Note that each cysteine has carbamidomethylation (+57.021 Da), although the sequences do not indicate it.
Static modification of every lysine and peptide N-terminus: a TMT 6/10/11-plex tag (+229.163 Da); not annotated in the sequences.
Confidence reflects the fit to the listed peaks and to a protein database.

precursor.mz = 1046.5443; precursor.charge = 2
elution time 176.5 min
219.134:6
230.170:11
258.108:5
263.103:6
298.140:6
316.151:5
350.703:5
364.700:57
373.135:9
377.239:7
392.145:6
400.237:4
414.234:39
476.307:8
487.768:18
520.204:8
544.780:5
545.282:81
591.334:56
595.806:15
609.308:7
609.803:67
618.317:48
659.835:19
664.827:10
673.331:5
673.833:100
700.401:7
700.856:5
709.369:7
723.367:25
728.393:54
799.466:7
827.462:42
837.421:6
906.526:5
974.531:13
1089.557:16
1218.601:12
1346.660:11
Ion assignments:
y2: 219.13
tag ion: 230.17
internal EQ: 258.11
internal FD: 263.10
internal IDS-H2O: 298.14
internal IDS: 316.15
internal DEQ: 373.14
b1: 377.24
internal FDE: 392.15
b2: 476.31
internal FDEQ: 520.20
b3: 591.33
b8^2+: 609.80
b9-H2O^2+: 664.83
b9^2+: 673.83
a4: 700.40
b10^2+: 723.37
b4: 728.39
a5: 799.47
b5: 827.46
b12^2+: 837.42
b6: 974.53
b7: 1089.56
b8: 1218.60
b9: 1346.66
ID: FVDHVFDEQVIDSLTV (0.99)
Monoisotopic mass: 2091.0727 Da; Mass error: +0.6 ppm; Matched intensity: 61%; Backbone bonds with an ion: 12 of 15; Species: Homo sapiens; Cleavage: one end was not made by the enzyme; Residues the ladder does not order: I11-D12, S13-L14, T15-V16

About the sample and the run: The sample material stems from Homo sapiens. Sample details: material: lung tissue; clinical group: never-smoker lung adenocarcinoma without EGFR or ALK alteration; extract: tryptic peptides, high-pH reversed-phase fraction, global proteome; fraction: 8. Enzyme used for proteolysis: trypsin. Data were collected with HCD fragmentation on Q Exactive.